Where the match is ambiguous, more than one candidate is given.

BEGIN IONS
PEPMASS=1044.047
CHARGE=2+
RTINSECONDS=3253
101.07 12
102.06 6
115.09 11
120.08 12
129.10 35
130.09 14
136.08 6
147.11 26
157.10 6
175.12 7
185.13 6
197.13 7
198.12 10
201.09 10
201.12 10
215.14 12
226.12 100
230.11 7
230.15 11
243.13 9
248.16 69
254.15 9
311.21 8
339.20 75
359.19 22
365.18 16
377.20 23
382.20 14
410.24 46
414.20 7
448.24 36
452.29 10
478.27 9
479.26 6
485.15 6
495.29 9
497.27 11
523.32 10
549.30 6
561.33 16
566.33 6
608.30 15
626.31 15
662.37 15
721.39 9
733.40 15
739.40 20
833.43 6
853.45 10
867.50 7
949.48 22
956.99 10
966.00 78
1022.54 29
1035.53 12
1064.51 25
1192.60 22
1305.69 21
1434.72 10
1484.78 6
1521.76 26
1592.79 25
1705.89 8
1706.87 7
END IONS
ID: [Carbamyl]-LPQLASELKDSEATLAETK
Reliability: 75%
Measured neutral mass: 2086.079 Da
Annotation: imm Q (101.07), imm E (102.06), a1+ (129.10), y1-NH3+ (130.09), y1+ (147.11), b1+ (157.10), internal LA (185.13), internal TL-H2O (197.13), internal PQ-CO (198.12), internal EA (201.09), internal TL (215.14), internal PQ (226.12), y2-H2O+ (230.15), internal EL (243.13), y2+ (248.16), b2+ (254.15), internal PQL (339.20), y3-H2O+ (359.19), b3-NH3+ (365.18), y3+ (377.20), b3+ (382.20), internal PQLA (410.24), y4+ (448.24), b4-NH3+ (478.27), b4+ (495.29), internal PQLAS (497.27), b5-NH3+ (549.30), y5+ (561.33), b5+ (566.33), internal PQLASE (626.31), y6+ (662.37), y7+ (733.40), y16++ (853.45), y9+ (949.48), y18-H2O++ (956.99), y18++ (966.00), parent-NH3++ (1035.53), y10+ (1064.51), y11+ (1192.60), y12+ (1305.69), y13+ (1434.72), y14+ (1521.76), y15+ (1592.79), y16+ (1705.89)

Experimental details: Taxon: Prorocentrum donghaiense. The sample: material: cells (field phytoplankton); setting: coastal sea, dinoflagellate bloom area; extract: tryptic peptides, high-pH reversed-phase fraction. Proteins were proteolysed with trypsin. These are HCD spectra acquired on Q Exactive HF.